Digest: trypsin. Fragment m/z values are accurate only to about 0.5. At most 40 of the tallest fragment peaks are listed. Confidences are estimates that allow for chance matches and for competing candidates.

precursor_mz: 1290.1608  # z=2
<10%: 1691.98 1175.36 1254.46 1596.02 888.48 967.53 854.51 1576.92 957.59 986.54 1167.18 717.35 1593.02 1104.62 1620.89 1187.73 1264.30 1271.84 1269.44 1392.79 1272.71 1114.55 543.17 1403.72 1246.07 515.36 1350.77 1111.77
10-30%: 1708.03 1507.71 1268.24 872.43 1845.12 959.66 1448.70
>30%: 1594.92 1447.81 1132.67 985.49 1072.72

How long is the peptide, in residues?
Number of residues: 22.

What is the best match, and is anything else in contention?
1) TQQTFEHIFPYDIASTTTPLLR 99%

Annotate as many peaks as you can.
717.35 -> b6-H2O; 872.43 -> b7; 888.48 -> y8; 957.59 -> a8; 959.66 -> y9; 967.53 -> b8-H2O; 985.49 -> b8; 986.54 -> b8 M+1; 1072.72 -> y10; 1104.62 -> a9; 1111.77 -> y19^2; 1114.55 -> b9-H2O; 1132.67 -> b9; 1187.73 -> y11; 1350.77 -> y12; 1392.79 -> b11; 1447.81 -> y13; 1448.70 -> y13 M+1; 1507.71 -> b12; 1576.92 -> y14-H2O; 1594.92 -> y14; 1596.02 -> y14 M+1; 1620.89 -> b13; 1691.98 -> b14; 1708.03 -> y15; 1845.12 -> y16

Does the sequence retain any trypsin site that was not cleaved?
No missed cleavages.

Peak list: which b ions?
b7, b8, b9, b11, b12, b13 and b14.

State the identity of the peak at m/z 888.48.
You are looking at y8 at m/z 888.48, which corresponds to the last 8 residues (STTTPLLR), charge 1+.